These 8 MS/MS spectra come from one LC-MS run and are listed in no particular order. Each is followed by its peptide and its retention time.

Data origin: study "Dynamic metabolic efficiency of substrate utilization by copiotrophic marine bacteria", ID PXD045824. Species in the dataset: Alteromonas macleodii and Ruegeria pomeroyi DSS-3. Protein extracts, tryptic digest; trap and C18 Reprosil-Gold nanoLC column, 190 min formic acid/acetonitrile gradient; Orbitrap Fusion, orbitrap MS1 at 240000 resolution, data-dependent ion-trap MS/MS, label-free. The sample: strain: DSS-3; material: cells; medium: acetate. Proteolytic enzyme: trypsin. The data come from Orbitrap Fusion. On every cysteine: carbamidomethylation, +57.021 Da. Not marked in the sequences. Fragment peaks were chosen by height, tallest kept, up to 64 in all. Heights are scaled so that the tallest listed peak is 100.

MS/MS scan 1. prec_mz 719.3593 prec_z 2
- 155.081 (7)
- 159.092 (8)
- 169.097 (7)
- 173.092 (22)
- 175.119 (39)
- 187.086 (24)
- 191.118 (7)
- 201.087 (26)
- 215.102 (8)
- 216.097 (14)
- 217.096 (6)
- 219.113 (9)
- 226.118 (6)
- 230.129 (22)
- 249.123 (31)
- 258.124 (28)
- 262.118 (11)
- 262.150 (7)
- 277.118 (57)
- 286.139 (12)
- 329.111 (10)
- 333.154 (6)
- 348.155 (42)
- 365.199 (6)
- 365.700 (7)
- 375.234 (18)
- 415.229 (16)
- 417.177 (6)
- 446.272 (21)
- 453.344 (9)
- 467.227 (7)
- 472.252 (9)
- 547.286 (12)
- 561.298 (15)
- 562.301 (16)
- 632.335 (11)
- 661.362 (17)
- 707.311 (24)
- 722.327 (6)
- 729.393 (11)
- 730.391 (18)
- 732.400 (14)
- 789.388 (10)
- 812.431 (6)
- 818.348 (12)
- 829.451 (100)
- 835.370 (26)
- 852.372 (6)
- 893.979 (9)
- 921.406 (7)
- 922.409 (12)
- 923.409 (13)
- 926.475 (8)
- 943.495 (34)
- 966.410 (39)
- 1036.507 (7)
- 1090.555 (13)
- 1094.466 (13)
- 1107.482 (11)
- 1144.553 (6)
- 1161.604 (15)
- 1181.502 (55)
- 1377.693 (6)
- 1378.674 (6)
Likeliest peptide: FEAFNPAGSVKDR, probability 99%
Fragment matches: 175.119 -> y1; 216.097 -> AGS internal; 226.118 -> PAG internal; 249.123 -> a2; 277.118 -> b2; 333.154 -> AFN internal; 348.155 -> b3; 415.229 -> y8^2; 472.252 -> y9^2; 661.362 -> y6; 732.400 -> y7; 812.431 -> y8-NH3; 829.451 -> y8; 921.406 -> b9; 926.475 -> y9-NH3; 943.495 -> y9; 1090.555 -> y10; 1161.604 -> y11
Likely also present: AWSQMQCGDLSR (2+), giving 258.124 -> b2; 262.150 -> y2; 375.234 -> y3; 547.286 -> y5; 707.311 -> y6; 835.370 -> y7; 966.410 -> y8; 1094.466 -> y9; 1181.502 -> y10
RT (min): 67.7

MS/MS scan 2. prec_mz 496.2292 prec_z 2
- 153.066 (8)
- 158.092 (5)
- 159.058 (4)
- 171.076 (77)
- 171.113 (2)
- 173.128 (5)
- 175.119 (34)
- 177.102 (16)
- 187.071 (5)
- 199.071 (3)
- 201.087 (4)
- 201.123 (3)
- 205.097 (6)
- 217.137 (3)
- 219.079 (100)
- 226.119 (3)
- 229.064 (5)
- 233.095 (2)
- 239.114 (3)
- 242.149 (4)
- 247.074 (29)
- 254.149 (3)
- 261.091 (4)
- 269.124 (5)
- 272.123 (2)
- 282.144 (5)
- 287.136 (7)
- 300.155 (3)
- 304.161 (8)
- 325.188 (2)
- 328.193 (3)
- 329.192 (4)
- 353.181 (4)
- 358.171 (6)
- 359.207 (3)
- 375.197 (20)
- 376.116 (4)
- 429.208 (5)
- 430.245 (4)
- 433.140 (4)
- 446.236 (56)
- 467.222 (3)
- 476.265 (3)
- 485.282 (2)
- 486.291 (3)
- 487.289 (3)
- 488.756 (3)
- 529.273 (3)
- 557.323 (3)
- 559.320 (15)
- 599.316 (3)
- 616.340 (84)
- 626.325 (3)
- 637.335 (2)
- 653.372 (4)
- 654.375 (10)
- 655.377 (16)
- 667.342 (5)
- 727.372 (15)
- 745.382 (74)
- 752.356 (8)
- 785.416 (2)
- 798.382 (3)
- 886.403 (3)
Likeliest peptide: DMEGLAAER, probability 99%
Fragment matches: 158.092 -> y1-NH3; 171.113 -> GL internal; 175.119 -> y1; 187.071 -> EG internal; 201.087 -> AE internal; 219.079 -> a2; 229.064 -> b2-H2O; 233.095 -> ME-CO internal; 242.149 -> GLA internal; 247.074 -> b2; 261.091 -> ME internal; 272.123 -> AAE internal; 282.144 -> EGL-H2O internal; 287.136 -> y2-NH3; 300.155 -> EGL internal; 304.161 -> y2; 358.171 -> y3-NH3; 375.197 -> y3; 376.116 -> b3; 429.208 -> y4-NH3; 433.140 -> b4; 446.236 -> y4; 559.320 -> y5; 599.316 -> y6-NH3; 616.340 -> y6; 727.372 -> y7-H2O; 745.382 -> y7
RT (min): 57.8

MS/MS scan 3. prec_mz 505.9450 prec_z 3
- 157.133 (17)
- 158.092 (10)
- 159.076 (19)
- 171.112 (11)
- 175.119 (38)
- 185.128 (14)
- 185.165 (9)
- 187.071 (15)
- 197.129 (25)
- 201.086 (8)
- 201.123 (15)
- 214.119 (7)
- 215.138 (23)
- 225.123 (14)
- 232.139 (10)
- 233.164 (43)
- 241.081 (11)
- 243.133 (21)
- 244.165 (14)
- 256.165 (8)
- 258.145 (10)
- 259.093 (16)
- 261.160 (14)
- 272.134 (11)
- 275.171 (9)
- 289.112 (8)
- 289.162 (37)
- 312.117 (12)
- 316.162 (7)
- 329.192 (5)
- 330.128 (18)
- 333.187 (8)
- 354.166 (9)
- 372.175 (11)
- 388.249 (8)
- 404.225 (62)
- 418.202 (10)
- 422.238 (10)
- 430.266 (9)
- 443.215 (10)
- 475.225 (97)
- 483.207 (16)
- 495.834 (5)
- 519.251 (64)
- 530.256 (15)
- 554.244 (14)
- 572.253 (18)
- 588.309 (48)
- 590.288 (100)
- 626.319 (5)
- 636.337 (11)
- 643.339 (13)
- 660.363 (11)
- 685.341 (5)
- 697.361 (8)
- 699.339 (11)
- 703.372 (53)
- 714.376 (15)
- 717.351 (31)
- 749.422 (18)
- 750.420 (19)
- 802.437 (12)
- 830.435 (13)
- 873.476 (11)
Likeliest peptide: SSNVAALAVLADATGR, probability 90%
Fragment matches: 158.092 -> y1-NH3; 175.119 -> y1; 232.139 -> y2; 256.165 -> AAL internal; 289.112 -> b3; 316.162 -> y3-NH3; 333.187 -> y3; 404.225 -> y4; 519.251 -> y5; 530.256 -> b6; 590.288 -> y6; 626.319 -> b7-NH3; 643.339 -> b7; 703.372 -> y7; 714.376 -> b8; 802.437 -> y8; 873.476 -> y9
Likely also present: ELEEAILELGENR (3+), giving 243.133 -> b2; 289.162 -> y2; 372.175 -> b3; 418.202 -> y3; 475.225 -> y4; 572.253 -> b5; 588.309 -> y5; 685.341 -> b6; 717.351 -> y6; 830.435 -> y7
RT (min): 108.2

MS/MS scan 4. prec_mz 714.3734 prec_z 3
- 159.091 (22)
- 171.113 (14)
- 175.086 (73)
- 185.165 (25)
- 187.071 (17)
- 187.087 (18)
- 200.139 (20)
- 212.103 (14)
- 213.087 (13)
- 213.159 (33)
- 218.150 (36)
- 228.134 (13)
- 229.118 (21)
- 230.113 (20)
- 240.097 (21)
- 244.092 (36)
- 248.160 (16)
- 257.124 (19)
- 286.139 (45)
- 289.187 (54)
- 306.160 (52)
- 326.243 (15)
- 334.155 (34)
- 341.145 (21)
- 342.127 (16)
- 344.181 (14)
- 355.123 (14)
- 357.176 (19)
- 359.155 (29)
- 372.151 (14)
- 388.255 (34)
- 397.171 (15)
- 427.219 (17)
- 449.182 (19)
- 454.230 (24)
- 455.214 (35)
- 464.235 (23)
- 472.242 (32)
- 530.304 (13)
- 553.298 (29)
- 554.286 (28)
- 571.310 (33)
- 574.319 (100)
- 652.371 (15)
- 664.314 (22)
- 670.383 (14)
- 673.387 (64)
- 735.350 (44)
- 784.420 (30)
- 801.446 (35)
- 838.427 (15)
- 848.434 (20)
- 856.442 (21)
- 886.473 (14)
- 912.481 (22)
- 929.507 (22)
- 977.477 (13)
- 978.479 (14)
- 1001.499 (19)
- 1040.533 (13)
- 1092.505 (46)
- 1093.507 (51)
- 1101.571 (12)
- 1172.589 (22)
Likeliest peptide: QTEIVVEGIDQQQVGEVAAK, probability 99%
Fragment matches: 171.113 -> GI internal; 185.165 -> IV-CO internal; 187.071 -> EG internal; 200.139 -> y2-H2O; 212.103 -> b2-H2O; 213.087 -> b2-NH3; 213.159 -> IV internal; 218.150 -> y2; 228.134 -> QV internal; 229.118 -> VE internal; 230.113 -> b2; 244.092 -> DQ internal; 257.124 -> QQ internal; 286.139 -> VEG internal; 289.187 -> y3; 341.145 -> b3-H2O; 342.127 -> b3-NH3; 344.181 -> TEI internal; 357.176 -> IDQ internal; 359.155 -> b3; 372.151 -> DQQ internal; 388.255 -> y4; 454.230 -> b4-H2O; 455.214 -> b4-NH3; 472.242 -> b4; 553.298 -> b5-H2O; 554.286 -> b5-NH3; 571.310 -> b5; 574.319 -> y6; 652.371 -> b6-H2O; 673.387 -> y7; 784.420 -> y8-NH3; 801.446 -> y8; 838.427 -> b8-H2O; 856.442 -> b8; 912.481 -> y9-NH3; 929.507 -> y9; 1040.533 -> y10-NH3; 1172.589 -> y11
Likely also present: FWDEIAAESETK (2+), giving 248.160 -> y2; 334.155 -> b2; 449.182 -> b3; 464.235 -> y4; 664.314 -> y6; 735.350 -> y7; 848.434 -> y8; 977.477 -> y9; 1092.505 -> y10
RT (min): 86.0

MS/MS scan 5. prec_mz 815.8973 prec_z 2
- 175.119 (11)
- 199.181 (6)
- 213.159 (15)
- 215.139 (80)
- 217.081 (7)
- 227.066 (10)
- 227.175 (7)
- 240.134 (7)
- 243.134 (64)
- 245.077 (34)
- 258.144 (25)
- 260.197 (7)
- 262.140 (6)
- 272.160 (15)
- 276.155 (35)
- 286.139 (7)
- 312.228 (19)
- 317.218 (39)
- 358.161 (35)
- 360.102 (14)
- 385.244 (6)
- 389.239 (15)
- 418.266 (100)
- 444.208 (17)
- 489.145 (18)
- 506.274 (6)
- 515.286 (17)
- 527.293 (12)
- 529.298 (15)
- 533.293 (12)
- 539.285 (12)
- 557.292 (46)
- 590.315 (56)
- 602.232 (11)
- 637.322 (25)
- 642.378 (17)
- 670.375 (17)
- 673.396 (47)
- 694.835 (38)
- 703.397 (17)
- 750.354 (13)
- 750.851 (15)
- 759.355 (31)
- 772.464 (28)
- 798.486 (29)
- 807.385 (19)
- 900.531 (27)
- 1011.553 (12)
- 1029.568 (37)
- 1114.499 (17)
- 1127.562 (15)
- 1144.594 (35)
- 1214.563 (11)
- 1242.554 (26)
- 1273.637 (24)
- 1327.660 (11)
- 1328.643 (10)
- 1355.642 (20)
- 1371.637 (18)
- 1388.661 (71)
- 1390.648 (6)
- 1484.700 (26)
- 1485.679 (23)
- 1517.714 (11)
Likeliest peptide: IEDEDEQVRQLEK, probability 99%
Fragment matches: 215.139 -> a2; 217.081 -> ED-CO internal; 227.066 -> ED-H2O internal; 243.134 -> b2; 245.077 -> ED internal; 258.144 -> y2-H2O; 276.155 -> y2; 358.161 -> b3; 360.102 -> DED internal; 389.239 -> y3; 489.145 -> EDED internal; 515.286 -> y8^2; 527.293 -> RQLE internal; 602.232 -> b5; 637.322 -> y10^2; 673.396 -> y5; 694.835 -> y11^2; 750.354 -> y12-H2O^2; 750.851 -> y12-H2O^2 13C; 759.355 -> y12^2; 772.464 -> y6; 807.385 -> prec-NH3^2; 900.531 -> y7; 1011.553 -> y8-H2O; 1029.568 -> y8; 1114.499 -> b9; 1127.562 -> y9-NH3; 1144.594 -> y9; 1214.563 -> a10; 1242.554 -> b10; 1273.637 -> y10; 1355.642 -> b11; 1371.637 -> y11-NH3; 1388.661 -> y11; 1517.714 -> y12
RT (min): 56.7

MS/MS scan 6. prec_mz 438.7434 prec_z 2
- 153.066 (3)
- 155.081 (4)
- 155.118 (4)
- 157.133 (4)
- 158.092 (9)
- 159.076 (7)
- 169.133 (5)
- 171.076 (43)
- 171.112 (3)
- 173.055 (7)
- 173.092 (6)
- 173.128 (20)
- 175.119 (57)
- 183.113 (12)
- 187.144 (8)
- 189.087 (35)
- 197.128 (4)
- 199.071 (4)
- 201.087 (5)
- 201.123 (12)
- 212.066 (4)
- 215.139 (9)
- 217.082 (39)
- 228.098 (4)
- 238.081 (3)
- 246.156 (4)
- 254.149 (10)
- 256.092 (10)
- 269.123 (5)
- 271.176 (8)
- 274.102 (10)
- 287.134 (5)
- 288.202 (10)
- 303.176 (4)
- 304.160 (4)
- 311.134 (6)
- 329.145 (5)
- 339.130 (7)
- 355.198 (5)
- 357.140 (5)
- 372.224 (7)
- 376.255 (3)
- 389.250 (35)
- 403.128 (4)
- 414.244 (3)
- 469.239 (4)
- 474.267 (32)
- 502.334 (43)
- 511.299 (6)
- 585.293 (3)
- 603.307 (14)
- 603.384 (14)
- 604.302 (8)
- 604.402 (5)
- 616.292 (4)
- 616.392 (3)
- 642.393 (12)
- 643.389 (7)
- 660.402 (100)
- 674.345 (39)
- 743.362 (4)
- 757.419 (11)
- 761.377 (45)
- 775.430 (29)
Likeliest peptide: TDGTLTLR, probability 99%
Fragment matches: 158.092 -> y1-NH3; 159.076 -> GT internal; 173.055 -> DG internal; 175.119 -> y1; 187.144 -> TL-CO internal; 189.087 -> a2; 197.128 -> TL-H2O internal; 199.071 -> b2-H2O; 215.139 -> TL internal; 217.082 -> b2; 256.092 -> b3-H2O; 271.176 -> y2-NH3; 274.102 -> b3; 288.202 -> y2; 357.140 -> b4-H2O; 372.224 -> y3-NH3; 389.250 -> y3; 502.334 -> y4; 603.384 -> y5; 642.393 -> y6-H2O; 660.402 -> y6; 757.419 -> y7-H2O; 775.430 -> y7
RT (min): 51.8

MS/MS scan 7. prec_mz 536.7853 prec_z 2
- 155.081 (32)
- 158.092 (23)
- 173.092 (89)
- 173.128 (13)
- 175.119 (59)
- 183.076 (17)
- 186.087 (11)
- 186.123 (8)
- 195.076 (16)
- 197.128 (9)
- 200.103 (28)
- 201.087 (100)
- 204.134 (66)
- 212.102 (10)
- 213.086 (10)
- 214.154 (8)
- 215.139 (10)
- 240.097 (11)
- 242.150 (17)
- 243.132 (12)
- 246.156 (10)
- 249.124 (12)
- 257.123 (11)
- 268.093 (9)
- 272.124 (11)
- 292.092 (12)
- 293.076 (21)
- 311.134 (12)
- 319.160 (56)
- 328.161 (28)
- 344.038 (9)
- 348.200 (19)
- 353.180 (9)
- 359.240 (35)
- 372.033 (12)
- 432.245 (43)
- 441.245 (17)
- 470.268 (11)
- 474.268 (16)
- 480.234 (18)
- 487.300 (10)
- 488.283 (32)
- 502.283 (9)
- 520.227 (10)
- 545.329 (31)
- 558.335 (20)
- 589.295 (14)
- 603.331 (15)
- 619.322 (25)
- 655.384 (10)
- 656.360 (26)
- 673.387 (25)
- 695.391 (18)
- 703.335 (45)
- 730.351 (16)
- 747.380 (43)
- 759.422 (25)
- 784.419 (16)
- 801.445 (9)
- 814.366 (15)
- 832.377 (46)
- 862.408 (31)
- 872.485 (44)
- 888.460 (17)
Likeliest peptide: AEAQQIIDGK, probability 99%
Fragment matches: 173.092 -> a2; 183.076 -> b2-H2O; 186.123 -> y2-H2O; 201.087 -> b2; 204.134 -> y2; 272.124 -> b3; 319.160 -> y3; 328.161 -> AQQ internal; 432.245 -> y4; 441.245 -> AQQI internal; 545.329 -> y5; 656.360 -> y6-NH3; 673.387 -> y6; 784.419 -> y7-NH3; 801.445 -> y7; 872.485 -> y8
Likely also present: AGLENDDIAR (2+), giving 175.119 -> y1; 242.150 -> b3; 246.156 -> y2; 359.240 -> y3; 474.268 -> y4; 589.295 -> y5; 703.335 -> y6; 832.377 -> y7
RT (min): 50.5

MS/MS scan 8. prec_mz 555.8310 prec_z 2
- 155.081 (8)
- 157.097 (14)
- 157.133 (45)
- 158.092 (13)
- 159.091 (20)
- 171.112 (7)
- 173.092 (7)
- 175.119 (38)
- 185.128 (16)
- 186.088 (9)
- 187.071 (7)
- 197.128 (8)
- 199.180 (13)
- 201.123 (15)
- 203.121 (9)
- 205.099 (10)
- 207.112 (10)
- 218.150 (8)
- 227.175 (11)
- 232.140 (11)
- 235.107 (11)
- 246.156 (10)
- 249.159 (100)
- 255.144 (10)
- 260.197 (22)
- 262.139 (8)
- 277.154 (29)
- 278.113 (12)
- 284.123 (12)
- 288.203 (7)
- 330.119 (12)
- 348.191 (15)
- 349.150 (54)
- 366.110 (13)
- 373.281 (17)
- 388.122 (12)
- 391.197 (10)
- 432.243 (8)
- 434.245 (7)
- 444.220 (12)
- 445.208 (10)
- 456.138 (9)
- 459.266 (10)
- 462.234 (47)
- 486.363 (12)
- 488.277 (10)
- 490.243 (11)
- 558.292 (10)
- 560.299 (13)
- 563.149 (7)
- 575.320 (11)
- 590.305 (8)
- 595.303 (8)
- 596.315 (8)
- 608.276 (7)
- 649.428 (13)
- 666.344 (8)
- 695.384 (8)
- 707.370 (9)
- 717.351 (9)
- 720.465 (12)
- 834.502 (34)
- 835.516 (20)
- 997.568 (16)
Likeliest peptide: LYNAYLILK, probability 99%
Fragment matches: 249.159 -> a2; 260.197 -> y2; 277.154 -> b2; 348.191 -> AYL internal; 349.150 -> YNA internal; 373.281 -> y3; 391.197 -> b3; 444.220 -> b4-H2O; 445.208 -> b4-NH3; 462.234 -> b4; 486.363 -> y4; 608.276 -> b5-NH3; 649.428 -> y5; 720.465 -> y6; 834.502 -> y7; 997.568 -> y8
RT (min): 99.2